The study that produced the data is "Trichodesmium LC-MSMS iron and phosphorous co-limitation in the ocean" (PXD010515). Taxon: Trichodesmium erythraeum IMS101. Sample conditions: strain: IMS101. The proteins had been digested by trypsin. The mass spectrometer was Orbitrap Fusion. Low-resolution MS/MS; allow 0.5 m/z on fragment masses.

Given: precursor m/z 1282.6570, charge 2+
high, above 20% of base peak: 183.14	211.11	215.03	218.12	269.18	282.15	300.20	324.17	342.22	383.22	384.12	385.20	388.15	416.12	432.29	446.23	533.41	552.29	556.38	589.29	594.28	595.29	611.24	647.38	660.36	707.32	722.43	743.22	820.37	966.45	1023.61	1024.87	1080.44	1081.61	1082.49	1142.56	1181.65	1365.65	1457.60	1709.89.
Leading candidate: EIGTPIIMHDYLTGGFTANTTLAK, probability 99%
Modified residues: none; Precursor mass error: +0.1 ppm; Share of listed intensity explained: 41%; Cleavages seen: 12 of 23; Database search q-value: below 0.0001; Order not fixed by the main ion series: E1-G3, T4-I6, I7-M8, H9-D10, Y11-L12, F16-A18, T21-L22, A23-K24
Fragment ions: 218.12 is y2; 432.29 is y4; 533.41 is y5; 647.38 is y6; 966.45 is y9; 1023.61 is y10; 1080.44 is y11; 1181.65 is y12; 1457.60 is y14; 1709.89 is y16; 300.20 is b3; 611.24 is b6; 282.15 is b3-H2O; 383.22 is b4-H2O; 1365.65 is b12-H2O; 215.03 is a2